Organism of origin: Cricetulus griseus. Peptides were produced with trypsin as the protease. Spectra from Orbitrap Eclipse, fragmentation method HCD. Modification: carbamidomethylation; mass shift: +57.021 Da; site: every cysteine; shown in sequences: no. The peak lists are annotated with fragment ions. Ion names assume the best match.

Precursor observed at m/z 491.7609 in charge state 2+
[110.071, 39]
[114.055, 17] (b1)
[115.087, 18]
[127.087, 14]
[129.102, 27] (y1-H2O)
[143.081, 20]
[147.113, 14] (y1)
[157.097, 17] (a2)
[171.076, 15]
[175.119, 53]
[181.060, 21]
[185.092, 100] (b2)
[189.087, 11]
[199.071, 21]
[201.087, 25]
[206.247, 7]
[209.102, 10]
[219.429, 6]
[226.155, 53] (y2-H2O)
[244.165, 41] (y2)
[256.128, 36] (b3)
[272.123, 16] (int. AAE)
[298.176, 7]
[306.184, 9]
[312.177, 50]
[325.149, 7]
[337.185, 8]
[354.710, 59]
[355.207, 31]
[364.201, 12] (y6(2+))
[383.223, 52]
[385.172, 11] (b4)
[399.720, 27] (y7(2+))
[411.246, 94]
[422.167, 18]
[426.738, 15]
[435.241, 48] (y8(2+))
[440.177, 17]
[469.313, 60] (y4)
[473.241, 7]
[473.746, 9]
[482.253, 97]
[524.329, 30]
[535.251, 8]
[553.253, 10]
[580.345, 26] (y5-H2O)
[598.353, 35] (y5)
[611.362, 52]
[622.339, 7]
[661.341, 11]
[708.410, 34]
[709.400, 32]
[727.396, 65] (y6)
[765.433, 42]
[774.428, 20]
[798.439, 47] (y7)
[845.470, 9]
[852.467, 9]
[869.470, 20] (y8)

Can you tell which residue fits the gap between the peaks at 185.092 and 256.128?
Between the peaks lies a gap of 71.036, matching alanine (A), for which the residue mass is 71.037.

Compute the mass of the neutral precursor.
Multiplying (m/z − 1.00728) by 2 gives a neutral mass of 981.507 Da.

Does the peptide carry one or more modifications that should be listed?
Yes. Mods: acetylation on the N-terminus.

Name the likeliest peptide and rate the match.
1. [Acetyl]-AAAEEPKPK | 99%

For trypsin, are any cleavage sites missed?
No missed sites.

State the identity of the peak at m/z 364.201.
m/z 364.201: y6(2+), the last 6 residues (EEPKPK), charge 2+.